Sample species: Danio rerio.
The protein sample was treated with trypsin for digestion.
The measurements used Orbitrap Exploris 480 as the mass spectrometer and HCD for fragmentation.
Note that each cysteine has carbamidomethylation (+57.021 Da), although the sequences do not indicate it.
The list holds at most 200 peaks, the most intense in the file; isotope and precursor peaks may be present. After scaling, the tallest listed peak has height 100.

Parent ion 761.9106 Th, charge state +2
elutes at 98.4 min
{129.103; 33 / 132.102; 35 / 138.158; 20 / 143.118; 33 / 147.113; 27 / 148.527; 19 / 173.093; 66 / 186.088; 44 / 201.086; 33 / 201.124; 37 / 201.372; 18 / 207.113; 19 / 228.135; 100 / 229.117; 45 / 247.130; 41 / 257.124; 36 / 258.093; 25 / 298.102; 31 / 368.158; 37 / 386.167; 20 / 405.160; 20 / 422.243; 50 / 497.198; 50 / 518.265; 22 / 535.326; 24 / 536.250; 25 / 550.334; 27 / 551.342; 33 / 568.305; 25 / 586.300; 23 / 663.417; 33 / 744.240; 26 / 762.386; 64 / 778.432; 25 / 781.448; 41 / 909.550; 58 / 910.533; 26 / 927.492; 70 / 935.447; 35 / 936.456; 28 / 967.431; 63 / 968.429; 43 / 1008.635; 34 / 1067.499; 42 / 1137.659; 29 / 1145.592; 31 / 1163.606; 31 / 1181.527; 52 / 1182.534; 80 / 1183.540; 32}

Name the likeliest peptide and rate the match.
- EAGQEVKPGGPLIDL - high

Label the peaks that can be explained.
y1 = 132.102; y2 = 247.130; y8 = 781.448; y9 = 909.550; y11 = 1137.659; b2 = 201.086; b4 = 386.167; b12 = 1163.606; y2-18 = 229.117; b4-18 = 368.158; b5-18 = 497.198; b10-18 = 935.447; b12-18 = 1145.592; a2 = 173.093; internal AGQ = 257.124; internal PGGPL = 422.243; internal PGGPLI = 535.326; b10-18 iso1 = 936.456

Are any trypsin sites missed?
Zero missed sites.

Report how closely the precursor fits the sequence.
We calculate m/z 761.9092, so the error is +1.8 ppm.

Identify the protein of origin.
Cytochrome P450 8B2 (cyp8b1.2, A8KBX6), residues 331 to 345 (other genes whose proteins hold it: 2).

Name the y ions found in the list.
y1, y2, y8, y9 and y11.